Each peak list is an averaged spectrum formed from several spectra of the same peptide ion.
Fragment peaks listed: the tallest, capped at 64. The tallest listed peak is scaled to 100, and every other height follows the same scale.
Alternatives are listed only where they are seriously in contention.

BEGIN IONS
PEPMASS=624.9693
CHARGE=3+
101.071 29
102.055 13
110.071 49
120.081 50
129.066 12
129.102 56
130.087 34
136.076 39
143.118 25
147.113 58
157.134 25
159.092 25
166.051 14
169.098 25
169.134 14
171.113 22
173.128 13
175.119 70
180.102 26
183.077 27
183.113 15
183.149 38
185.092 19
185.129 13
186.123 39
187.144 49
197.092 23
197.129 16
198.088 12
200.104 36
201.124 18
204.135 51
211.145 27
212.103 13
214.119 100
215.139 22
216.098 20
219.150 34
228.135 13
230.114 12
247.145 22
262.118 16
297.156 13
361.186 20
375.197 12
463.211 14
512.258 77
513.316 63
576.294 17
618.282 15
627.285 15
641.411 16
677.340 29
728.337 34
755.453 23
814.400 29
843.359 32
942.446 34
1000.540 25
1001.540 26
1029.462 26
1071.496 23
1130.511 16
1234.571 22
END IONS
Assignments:
- y1, 175.119
- y3, 375.197
- y4, 512.258
- y5, 627.285
- y6, 728.337
- y7, 843.359
- y9, 1029.462
- y10, 1130.511
- b2, 214.119
- b2-NH3, 197.092
- a2, 186.123
- imm(E), 102.055
- imm(H), 110.071
Possible sequences:
#1 VNVTIN[+0.9840]TTSVDTN[+0.9840]HAER (prob. 98%)
PTMs: deamidation on N6 and deamidation on N13; Formula: C76H125N23O32; Calculated monoisotopic mass: 1871.8861 Da; Share of listed intensity explained: 28%; Bond coverage: 9 of 16; From protein: Protein YceI (yceI, P0A8X2); Position in protein: 71-87; Order not fixed by the main ion series: V1-N2, V3-T7, S9-V10, A15-E16

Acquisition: The sample is from Escherichia coli. The fragmentation method was HCD.